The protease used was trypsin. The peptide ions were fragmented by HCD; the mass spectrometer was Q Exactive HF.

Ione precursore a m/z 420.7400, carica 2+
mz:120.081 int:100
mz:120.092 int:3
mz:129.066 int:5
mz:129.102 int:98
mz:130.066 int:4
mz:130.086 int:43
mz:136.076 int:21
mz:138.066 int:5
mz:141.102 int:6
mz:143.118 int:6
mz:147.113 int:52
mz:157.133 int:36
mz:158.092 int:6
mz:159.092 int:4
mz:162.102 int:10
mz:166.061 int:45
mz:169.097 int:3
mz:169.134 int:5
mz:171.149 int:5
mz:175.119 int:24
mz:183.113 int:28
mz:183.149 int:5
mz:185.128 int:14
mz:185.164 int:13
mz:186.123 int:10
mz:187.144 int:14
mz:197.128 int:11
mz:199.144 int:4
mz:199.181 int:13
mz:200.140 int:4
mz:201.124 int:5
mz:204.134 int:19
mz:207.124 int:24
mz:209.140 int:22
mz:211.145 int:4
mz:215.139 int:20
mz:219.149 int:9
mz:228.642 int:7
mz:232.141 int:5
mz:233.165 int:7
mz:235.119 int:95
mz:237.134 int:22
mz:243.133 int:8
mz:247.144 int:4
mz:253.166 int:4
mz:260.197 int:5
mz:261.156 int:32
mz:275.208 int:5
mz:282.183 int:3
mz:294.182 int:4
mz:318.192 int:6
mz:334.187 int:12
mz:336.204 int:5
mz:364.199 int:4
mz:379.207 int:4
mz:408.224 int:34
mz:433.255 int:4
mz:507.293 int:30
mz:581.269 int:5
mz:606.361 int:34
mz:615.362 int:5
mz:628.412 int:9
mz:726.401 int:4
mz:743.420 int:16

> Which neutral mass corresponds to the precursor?
839.465 Da, calculated as (m/z − 1.00728) × 2.

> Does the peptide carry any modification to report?
Nope.

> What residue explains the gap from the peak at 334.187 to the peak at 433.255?
Observed difference: 99.068. Matching residue: valine (V). Residue mass: 99.068.

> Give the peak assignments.
147.113 (y1 +K), 204.134 (y2 +G), 261.156 (y3 +G), 408.224 (y4 +F), 507.293 (y5 +V), 606.361 (y6 +V), 743.420 (y7 +H), 235.119 (b2 +PH), 334.187 (b3 +V), 433.255 (b4 +V), 129.102 (y1-H2O), 130.086 (y1-NH3), 186.123 (y2-H2O), 207.124 (a2), 171.149 (VV-CO internal), 199.144 (VV internal), 209.140 (HV-CO internal), 219.149 (VF-CO internal), 237.134 (HV internal), 247.144 (VF internal), 336.204 (HVV internal), 120.081 (immonium F)

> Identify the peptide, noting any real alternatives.
- PHVVFGGK - secure, 99%